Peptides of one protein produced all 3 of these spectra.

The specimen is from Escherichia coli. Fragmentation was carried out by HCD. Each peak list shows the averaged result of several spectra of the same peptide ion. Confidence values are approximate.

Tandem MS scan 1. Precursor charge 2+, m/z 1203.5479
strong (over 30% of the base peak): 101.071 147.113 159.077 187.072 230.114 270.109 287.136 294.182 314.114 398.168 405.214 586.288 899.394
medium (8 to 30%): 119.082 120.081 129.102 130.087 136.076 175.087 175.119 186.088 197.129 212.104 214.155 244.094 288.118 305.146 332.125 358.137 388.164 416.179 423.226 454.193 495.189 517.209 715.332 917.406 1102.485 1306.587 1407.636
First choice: GETQINDQLTGFGQW[Oxidation]EYEFK
How sure: 99%
Annotated peaks: 147.113: y1, 294.182: y2, 423.226: y3, 586.288: y4, 715.332: y5, 917.406: y6, 1102.485: y8, 1306.587: y10, 1407.636: y11, 187.072: b2, 288.118: b3, 416.179: b4, 129.102: y1-H2O, 130.087: y1-NH3, 405.214: y3-H2O, 899.394: y6-H2O, 270.109: b3-H2O, 398.168: b4-H2O, 159.077: a2, 186.088: int. GQ, 212.104: int. TQ-H2O, 230.114: int. TQ, 244.094: int. DQ, 314.114: int. W[Oxidation]E-H2O, 332.125: int. W[Oxidation]E, 358.137: int. NDQ, 388.164: int. GQW[Oxidation], 495.189: int. W[Oxidation]EY, 517.209: int. GQW[Oxidation]E, 101.071: immonium Q, 120.081: immonium F, 136.076: immonium Y

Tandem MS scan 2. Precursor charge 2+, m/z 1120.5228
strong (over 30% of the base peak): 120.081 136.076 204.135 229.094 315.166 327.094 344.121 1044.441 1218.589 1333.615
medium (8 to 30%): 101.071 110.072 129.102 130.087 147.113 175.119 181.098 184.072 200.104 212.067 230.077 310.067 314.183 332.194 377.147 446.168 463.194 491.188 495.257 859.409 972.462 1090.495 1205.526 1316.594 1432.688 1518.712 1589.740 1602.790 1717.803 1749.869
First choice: NNDFFGLVDGLNFAAQYQGK with a sodium ion in place of a proton (+21.982 Da) (unlocalised)
How sure: 99%
Annotated peaks: 147.113: y1, 204.135: y2, 332.194: y3, 495.257: y4, 1333.615: y12, 1432.688: y13, 1602.790: y15, 1749.869: y16, 229.094: b2, 344.121: b3, 491.188: b4, 1044.441: b9, 129.102: y1-H2O, 130.087: y1-NH3, 314.183: y3-H2O, 315.166: y3-NH3, 1316.594: y12-NH3, 212.067: b2-NH3, 327.094: b3-NH3, 463.194: a4, 200.104: int. AQ, 230.077: int. ND, 377.147: int. NDF, 101.071: immonium Q, 120.081: immonium F, 136.076: immonium Y

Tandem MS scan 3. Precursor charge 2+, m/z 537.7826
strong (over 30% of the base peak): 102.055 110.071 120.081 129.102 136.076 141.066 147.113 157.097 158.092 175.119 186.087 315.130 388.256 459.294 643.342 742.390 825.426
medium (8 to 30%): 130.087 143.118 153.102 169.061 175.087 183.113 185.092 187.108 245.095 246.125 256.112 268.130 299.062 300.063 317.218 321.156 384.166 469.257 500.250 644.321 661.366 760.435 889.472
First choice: NAEVW[Oxidation]AAGLK
How sure: 99%
Annotated peaks: 147.113: y1, 317.218: y3, 388.256: y4, 459.294: y5, 661.366: y6, 760.435: y7, 889.472: y8, 186.087: b2, 315.130: b3, 129.102: y1-H2O, 130.087: y1-NH3, 169.061: b2-NH3, 158.092: a2, 102.055: immonium E

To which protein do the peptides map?
Putative outer membrane porin protein NmpC (nmpC, P21420).

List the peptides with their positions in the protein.
GETQINDQLTGFGQWEYEFK (65-84), NNDFFGLVDGLNFAAQYQGK (159-178), NAEVWAAGLK (237-246).

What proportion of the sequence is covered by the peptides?
Coverage = 50/365 residues = 14%.